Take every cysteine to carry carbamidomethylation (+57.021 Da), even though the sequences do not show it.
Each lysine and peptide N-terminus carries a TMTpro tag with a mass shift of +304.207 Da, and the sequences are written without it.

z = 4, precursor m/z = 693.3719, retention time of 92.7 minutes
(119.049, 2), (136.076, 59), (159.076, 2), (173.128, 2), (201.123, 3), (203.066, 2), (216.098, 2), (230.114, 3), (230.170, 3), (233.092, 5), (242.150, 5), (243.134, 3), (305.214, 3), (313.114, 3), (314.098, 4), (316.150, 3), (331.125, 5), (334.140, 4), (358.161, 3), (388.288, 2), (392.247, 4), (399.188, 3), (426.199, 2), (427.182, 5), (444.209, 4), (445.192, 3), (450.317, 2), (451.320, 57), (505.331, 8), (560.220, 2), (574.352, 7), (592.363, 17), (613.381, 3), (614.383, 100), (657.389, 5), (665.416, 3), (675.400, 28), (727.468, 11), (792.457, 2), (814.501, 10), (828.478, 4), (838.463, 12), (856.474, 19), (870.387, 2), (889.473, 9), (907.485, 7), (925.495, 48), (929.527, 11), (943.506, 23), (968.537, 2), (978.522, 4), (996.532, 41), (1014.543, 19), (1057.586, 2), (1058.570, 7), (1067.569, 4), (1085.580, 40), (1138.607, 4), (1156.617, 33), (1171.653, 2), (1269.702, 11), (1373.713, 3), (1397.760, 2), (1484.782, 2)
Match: SLSTYSAAALQSDLEDSLYK (0.99)
Modifications: only the fixed ones
Elemental formula: C110[13C]14H198N24[15N]4O42
Mass error: +0.6 ppm
Intensity explained: 90%
Precursor neutral mass: 2769.458 Da
Residues the ladder does not order: T4-Y5
Fragment assignments:
136.076,immonium Y
159.076,internal SA
173.128,internal LS-CO
201.123,internal LS
203.066,internal SD
216.098,internal QS
230.114,internal SAA
242.150,internal LQ
243.134,internal LE
305.214,intact tag
313.114,internal QSD-H2O
316.150,internal SDL
331.125,internal QSD
358.161,internal DLE
392.247,b1
444.209,internal LQSD
445.192,internal SDLE
451.320,y1
505.331,b2
574.352,b3-H2O
592.363,b3
614.383,y2
675.400,b4-H2O
727.468,y3
814.501,y4
828.478,a5
838.463,b5-H2O
856.474,b5
925.495,b6-H2O
929.527,y5
943.506,b6
996.532,b7-H2O
1014.543,b7
1057.586,a8
1058.570,y6
1067.569,b8-H2O
1085.580,b8
1138.607,b9-H2O
1156.617,b9
1171.653,y7
1269.702,b10
1373.713,y9
1397.760,b11
1484.782,b12

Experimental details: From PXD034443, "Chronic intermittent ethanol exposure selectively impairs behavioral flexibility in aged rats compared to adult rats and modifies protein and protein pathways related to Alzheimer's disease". Taxonomy: Rattus norvegicus. The sample: material: hippocampus; time: aged (70 weeks old at start); tmt mix: ethanol gavage and water gavage rats; fraction: 1. Protein digestion was performed with trypsin. Measurements were performed with Q Exactive HF as the instrument.